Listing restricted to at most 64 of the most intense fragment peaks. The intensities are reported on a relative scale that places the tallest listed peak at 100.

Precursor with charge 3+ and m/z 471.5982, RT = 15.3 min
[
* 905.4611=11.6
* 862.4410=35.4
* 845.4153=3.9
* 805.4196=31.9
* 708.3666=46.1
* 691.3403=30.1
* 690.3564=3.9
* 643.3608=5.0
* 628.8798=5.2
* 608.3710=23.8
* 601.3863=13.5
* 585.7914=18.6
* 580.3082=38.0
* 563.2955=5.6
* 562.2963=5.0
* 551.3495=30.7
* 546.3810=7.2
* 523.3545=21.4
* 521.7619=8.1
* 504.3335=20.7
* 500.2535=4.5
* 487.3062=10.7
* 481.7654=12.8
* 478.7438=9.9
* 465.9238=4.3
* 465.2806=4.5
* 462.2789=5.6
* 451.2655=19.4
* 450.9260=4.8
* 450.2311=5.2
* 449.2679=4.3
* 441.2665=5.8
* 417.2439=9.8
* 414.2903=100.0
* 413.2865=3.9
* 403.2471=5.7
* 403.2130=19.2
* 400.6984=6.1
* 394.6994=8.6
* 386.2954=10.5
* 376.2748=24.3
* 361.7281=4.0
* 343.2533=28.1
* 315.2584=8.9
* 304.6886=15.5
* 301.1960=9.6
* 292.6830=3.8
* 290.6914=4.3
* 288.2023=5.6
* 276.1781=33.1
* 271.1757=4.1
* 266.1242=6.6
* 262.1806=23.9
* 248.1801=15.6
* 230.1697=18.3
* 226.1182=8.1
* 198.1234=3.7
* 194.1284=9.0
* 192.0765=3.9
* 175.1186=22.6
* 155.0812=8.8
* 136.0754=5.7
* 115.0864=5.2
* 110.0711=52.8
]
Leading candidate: (+229.16)-LAHGPQEYLR
How sure: 0.99
PTMs: a TMT 6/10/11-plex tag on the N-terminus
Precursor error: -3.3 ppm
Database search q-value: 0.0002
From protein: O-methyltransferase C-terminal domain-containing protein (CTHT_0014040, G0S1L6)
Position in protein: 147-156
Species: Chaetomium thermophilum
Neutral mass: 1411.773 Da
Labelled peaks: 110.0711 is imm. H | 136.0754 is imm. Y | 155.0812 is internal GP | 175.1186 is y1 | 198.1234 is internal PQ-CO | 226.1182 is internal PQ | 230.1697 is cleaved tag | 266.1242 is internal AHG | 271.1757 is y2-NH3 | 276.1781 is b3^2 | 288.2023 is y2 | 304.6886 is b4^2 | 315.2584 is a1 | 343.2533 is b1 | 386.2954 is a2 | 394.6994 is y6-NH3^2 | 403.2130 is y6^2 | 414.2903 is b2 | 417.2439 is b6^2 | 451.2655 is y3 | 465.9238 is p-NH3^3 | 481.7654 is b7^2 | 500.2535 is y8^2 | 523.3545 is a3 | 551.3495 is b3 | 562.2963 is y4-H2O | 563.2955 is b8^2 | 580.3082 is y4 | 608.3710 is b4 | 690.3564 is y5-H2O | 691.3403 is y5-NH3 | 708.3666 is y5 | 805.4196 is y6 | 845.4153 is y7-NH3 | 862.4410 is y7

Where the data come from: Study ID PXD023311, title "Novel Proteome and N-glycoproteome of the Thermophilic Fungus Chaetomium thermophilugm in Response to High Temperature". The biological material was derived from Thermochaetoides thermophila. Experimental condition: strain: CGMCC 3.17990; material: mycelium; medium: CCM medium; time: 3 days growth; temperature: 30, 50 and 55 °C mixed in one TMT set; fraction: 10. The digesting enzyme was trypsin. MS instrument: Q Exactive Plus | fragmentation: HCD.